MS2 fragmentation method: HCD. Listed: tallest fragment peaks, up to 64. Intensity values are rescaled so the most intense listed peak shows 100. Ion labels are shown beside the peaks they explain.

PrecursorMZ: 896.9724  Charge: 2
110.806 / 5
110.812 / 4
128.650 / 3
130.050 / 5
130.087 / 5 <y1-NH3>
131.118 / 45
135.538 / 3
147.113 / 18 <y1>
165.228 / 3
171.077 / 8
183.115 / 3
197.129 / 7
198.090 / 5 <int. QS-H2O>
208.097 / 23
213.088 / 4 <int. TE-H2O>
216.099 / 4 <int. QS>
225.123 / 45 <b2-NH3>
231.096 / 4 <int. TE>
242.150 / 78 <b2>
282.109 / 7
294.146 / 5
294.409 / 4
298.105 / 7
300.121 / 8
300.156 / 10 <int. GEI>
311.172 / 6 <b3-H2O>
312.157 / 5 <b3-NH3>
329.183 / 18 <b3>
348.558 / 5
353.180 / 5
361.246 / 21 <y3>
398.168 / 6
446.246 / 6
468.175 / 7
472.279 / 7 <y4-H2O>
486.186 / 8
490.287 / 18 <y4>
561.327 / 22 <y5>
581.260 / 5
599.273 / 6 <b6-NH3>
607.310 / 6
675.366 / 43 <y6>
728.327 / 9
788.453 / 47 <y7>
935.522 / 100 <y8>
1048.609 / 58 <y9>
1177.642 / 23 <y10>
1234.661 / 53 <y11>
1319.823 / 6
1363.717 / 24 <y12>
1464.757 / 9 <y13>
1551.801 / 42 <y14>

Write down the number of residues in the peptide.
The peptide has 16 residues.

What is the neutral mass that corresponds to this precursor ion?
Multiplying (m/z − 1.00728) by 2 gives a neutral mass of 1791.930 Da.

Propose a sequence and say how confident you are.
#1 LQSTEGEIFLNAETIK: very strong

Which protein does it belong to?
Zeta-sarcoglycan (SGCZ, Q96LD1), residues 229 to 244.

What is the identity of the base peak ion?
m/z 935.522 is due to y8, that is, the last 8 residues (FLNAETIK), charge 1+.

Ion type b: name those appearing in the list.
b2 and b3.

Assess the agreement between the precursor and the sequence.
Calculation gives m/z 896.9700, hence an error of +2.7 ppm.